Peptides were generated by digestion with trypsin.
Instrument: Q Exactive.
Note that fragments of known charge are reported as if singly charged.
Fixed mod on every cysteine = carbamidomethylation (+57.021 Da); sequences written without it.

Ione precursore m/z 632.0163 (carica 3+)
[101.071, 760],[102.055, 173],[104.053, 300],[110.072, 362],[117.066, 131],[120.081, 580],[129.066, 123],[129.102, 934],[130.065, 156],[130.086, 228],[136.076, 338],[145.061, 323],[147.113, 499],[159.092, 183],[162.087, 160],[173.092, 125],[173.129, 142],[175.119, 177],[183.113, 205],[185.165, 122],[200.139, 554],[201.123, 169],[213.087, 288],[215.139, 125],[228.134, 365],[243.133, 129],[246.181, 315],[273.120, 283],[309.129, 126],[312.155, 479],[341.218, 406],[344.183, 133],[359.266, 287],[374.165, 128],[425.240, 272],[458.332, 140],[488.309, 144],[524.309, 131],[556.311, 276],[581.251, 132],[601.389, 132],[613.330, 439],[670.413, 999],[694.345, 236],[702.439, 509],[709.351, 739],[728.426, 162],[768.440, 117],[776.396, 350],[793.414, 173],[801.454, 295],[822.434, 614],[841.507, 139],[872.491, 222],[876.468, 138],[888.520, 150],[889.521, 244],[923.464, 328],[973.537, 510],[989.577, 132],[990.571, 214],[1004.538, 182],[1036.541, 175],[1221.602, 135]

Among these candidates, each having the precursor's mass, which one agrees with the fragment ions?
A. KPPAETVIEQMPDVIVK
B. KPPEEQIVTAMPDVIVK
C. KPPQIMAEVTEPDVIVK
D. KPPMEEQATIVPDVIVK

B, peptide KPPEEQIVTAMPDVIVK.

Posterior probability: 99%
Explained peaks: 670.413 -> y6 | 129.102 -> y1-H2O | 101.071 -> Imm-Q | 709.351 -> b6 | 822.434 -> b7 | 973.537 -> y9 | 147.113 -> y1 | 312.155 -> int(PDV) | 341.218 -> int(QIV) | 246.181 -> y2 | 104.053 -> Imm-M | 801.454 -> y7 | 359.266 -> y3 | 425.240 -> int(PDVI) | 694.345 -> int(PPEEQI) | 130.086 -> y1-NH3 | 872.491 -> y8 | 1004.538 -> b9-H2O | 102.055 -> Imm-E | 458.332 -> y4 | 524.309 -> int(PDVIV)